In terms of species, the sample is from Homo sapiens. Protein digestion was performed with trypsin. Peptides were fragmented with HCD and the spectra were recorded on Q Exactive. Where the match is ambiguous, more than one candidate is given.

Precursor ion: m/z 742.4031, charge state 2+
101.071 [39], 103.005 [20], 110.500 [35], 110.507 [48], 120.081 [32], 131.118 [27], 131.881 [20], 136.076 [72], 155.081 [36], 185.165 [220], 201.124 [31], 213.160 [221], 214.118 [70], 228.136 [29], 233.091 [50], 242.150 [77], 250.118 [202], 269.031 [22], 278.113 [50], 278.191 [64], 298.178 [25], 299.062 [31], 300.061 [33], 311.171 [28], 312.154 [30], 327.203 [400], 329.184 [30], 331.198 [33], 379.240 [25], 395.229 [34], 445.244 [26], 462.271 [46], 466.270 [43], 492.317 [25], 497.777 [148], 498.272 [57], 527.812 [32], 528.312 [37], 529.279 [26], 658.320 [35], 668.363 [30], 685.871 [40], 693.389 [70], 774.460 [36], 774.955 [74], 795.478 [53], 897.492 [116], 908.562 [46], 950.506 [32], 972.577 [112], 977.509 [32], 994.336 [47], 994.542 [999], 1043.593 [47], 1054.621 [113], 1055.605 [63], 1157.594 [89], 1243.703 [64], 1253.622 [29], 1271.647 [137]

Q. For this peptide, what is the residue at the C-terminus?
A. Arginine [R].

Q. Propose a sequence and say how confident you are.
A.
- LVNYPGFNISTPR[Label:13C(6)] [0.99]

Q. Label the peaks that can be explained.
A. 278.191 is y2 | 379.240 is y3 | 466.270 is y4 | 693.389 is y6 | 897.492 is y8 | 994.542 is y9 | 497.777 is y9++ | 1157.594 is y10 | 1271.647 is y11 | 685.871 is y12++ | 213.160 is b2 | 327.203 is b3 | 977.509 is y9-NH3 | 1253.622 is y11-H2O | 185.165 is a2 | 155.081 is internal PG | 201.124 is internal IS | 214.118 is internal VN | 228.136 is internal NI | 250.118 is internal NY-CO | 278.113 is internal NY | 529.279 is internal PGFNI | 120.081 is Imm-F | 136.076 is Imm-Y

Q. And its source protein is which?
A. Zinc finger CCHC domain-containing protein 8 (ZCCHC8, Q6NZY4), residues 364 to 376.

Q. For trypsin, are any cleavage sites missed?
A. No, none.

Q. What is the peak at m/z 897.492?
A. m/z 897.492 is identified as y8, representing the last 8 residues (GFNISTPR), charge 1+.